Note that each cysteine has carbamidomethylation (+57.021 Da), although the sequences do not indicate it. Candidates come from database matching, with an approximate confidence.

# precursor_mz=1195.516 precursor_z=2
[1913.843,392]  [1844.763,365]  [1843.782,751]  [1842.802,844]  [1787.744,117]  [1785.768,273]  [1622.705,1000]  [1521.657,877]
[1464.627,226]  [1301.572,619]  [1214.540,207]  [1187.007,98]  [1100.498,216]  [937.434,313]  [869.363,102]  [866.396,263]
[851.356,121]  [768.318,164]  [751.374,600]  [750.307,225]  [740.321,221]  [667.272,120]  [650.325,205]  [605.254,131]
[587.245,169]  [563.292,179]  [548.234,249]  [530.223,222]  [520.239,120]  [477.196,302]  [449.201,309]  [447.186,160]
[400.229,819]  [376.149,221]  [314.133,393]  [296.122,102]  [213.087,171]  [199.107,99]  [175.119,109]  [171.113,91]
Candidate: TPDYAGYTGYSNYADTSYPQR
Conf.: very high, 99%
Modifications: none | Chemical formula: C106H144N26O38 | Share of listed intensity explained: 87% | Bonds covered: 18 of 20 | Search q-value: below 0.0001 | Neutral mass: 2389.017 Da | Order not shown by the fragments: T1-P2, P19-Q20
Interpreted peaks:
ion	m/z
y14	1622.705
y13	1521.657
y16	1842.802
y3	400.229
y11	1301.572
y6	751.374
b3	314.133
y8	937.434
a4	449.201
b4	477.196
y15	1785.768
y7	866.396
b5	548.234
y12	1464.627
b7-H2O	750.307
b5-H2O	530.223
a7	740.321
int. PDY	376.149
y9	1100.498
y10	1214.540
y5	650.325
y4	563.292
int. PD	213.087
b6-H2O	587.245
b7	768.318
int. PDYA	447.186
b6	605.254
b8-H2O	851.356
int. PDYAGY	667.272
a5	520.239
y1	175.119
b8	869.363
b3-H2O	296.122
b2	199.107
prec-NH3²⁺	1187.007
a2	171.113

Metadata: The specimen is from Nasonia vitripennis. The protease here was trypsin. Spectra from Q Exactive HF.